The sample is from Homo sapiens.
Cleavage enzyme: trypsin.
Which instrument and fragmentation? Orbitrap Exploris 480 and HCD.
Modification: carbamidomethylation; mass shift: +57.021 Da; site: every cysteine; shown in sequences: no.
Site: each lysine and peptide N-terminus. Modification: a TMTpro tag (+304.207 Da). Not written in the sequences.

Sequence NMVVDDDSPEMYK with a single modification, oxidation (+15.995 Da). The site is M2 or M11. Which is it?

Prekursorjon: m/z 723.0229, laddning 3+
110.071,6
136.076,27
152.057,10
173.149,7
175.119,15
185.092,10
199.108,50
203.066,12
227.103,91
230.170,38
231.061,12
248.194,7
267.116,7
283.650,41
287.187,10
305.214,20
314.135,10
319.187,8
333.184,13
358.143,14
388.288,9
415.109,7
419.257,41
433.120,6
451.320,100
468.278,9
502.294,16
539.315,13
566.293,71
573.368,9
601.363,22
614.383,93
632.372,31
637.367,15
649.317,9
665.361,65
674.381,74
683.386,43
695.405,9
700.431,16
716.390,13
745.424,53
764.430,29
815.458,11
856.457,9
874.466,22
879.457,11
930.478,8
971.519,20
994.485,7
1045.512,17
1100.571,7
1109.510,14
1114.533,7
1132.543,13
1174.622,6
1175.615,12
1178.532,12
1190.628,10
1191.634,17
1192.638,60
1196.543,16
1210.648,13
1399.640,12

On the basis of b2 at 566.293, b3 at 665.361 and y3 at 745.424, the site that fits is M2, not M11. NM[+15.9949]VVDDDSPEMYK, modified at M2.

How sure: 0.99
Assigned peaks: immonium Y (136.076), int(SP) (185.092), int(PE-CO) (199.108), int(DS) (203.066), int(PE) (227.103), int(DD) (231.061), intact tag (305.214), int(SPE) (314.135), int(PEM) (358.143), b1 (419.257), int(DDDS) (433.120), y1 (451.320), b2-CH4SO (502.294), b2 (566.293), b3-CH4SO (601.363), y2 (614.383), a3 (637.367), b3 (665.361), b4-CH4SO (700.431), y3 (745.424), b4 (764.430), b5-CH4SO (815.458), y4-H2O (856.457), y4 (874.466), b5 (879.457), y5 (971.519), b6 (994.485), b7-CH4SO (1045.512), b7 (1109.510), b8-CH4SO (1132.543), b8-H2O (1178.532), b8 (1196.543)